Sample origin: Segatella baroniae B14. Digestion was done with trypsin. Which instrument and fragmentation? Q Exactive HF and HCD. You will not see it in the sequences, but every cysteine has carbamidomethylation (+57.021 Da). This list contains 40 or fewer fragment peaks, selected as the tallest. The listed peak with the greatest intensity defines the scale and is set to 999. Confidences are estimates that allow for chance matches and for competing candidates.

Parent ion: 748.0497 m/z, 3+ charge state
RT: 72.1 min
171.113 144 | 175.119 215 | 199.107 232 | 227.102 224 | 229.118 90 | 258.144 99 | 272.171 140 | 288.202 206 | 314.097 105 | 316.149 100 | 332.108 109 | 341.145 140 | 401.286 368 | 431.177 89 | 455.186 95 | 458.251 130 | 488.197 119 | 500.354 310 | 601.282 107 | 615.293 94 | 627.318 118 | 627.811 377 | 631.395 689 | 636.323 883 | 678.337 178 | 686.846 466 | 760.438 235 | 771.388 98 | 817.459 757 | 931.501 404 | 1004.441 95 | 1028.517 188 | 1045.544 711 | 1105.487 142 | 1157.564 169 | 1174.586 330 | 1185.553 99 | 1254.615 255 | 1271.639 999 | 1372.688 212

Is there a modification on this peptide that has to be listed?
No, none.

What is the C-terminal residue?
Arginine, written R.

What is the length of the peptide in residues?
Length: 21 residues.

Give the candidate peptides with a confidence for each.
GIIDSEVGVTPENNGEMVILR, 0.99

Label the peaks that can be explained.
b2 171.113 | y1 175.119 | int(TP) 199.107 | int(PE) 227.102 | int(ID) 229.118 | int(GVT) 258.144 | y2 288.202 | int(DSE-H2O) 314.097 | int(IDS) 316.149 | int(DSE) 332.108 | int(PEN) 341.145 | y3 401.286 | int(DSEV) 431.177 | int(PENN) 455.186 | y4 500.354 | b6 615.293 | y11-H2O++ 627.318 | y11-NH3++ 627.811 | y5 631.395 | y11++ 636.323 | y12-NH3++ 678.337 | y12++ 686.846 | y6 760.438 | b8 771.388 | y7 817.459 | y8 931.501 | y9-NH3 1028.517 | y9 1045.544 | y10-NH3 1157.564 | y10 1174.586 | y11-NH3 1254.615 | y11 1271.639 | y12 1372.688

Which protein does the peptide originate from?
Ribosome-recycling factor (frr, D8DZX2), residues 83 to 103.

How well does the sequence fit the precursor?
The expected m/z is 748.0510, making the error -1.7 ppm.